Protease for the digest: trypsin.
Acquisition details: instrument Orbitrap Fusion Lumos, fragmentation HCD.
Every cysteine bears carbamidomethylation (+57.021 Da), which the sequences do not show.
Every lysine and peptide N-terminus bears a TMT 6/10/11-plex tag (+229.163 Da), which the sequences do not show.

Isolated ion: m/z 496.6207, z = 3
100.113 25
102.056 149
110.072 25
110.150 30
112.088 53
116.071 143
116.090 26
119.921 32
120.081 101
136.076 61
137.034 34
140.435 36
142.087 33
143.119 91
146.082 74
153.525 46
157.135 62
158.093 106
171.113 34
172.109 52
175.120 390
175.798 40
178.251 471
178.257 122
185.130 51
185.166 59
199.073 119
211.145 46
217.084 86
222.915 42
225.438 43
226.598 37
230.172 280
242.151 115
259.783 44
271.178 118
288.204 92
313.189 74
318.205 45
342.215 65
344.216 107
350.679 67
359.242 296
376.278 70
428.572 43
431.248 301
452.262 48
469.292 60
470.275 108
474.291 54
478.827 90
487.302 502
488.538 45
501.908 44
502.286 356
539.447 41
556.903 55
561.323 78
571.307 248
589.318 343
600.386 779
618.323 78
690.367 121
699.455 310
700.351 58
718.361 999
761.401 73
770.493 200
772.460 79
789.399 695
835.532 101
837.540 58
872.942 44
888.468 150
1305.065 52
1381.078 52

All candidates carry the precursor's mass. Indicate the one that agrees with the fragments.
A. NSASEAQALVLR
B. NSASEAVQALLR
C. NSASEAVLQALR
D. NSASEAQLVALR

C fits best. Matched b and y ions per candidate: 10 for A, 12 for B, 14 for C and 11 for D.

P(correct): 99%
Annotated peaks:
- y1, 175.12
- y2, 288.20
- y3, 359.24
- y4, 487.30
- y5, 600.39
- y6, 699.46
- y7, 770.49
- b1, 344.22
- b2, 431.25
- b3, 502.29
- b4, 589.32
- b5, 718.36
- b6, 789.40
- b7, 888.47
- y1-NH3, 158.09
- y2-NH3, 271.18
- y3-NH3, 342.22
- y4-H2O, 469.29
- y4-NH3, 470.28
- b4-H2O, 571.31
- b5-H2O, 700.35
- a3, 474.29
- a4, 561.32
- a5, 690.37
- a6, 761.40
- AV-CO internal, 143.12
- AL-CO internal, 157.14
- AV internal, 171.11
- AL internal, 185.13
- SE-H2O internal, 199.07
- SE internal, 217.08
- LQ internal, 242.15
- LQA internal, 313.19
- E immonium, 102.06
- R-NH3 immonium, 112.09
- intact tag, 230.17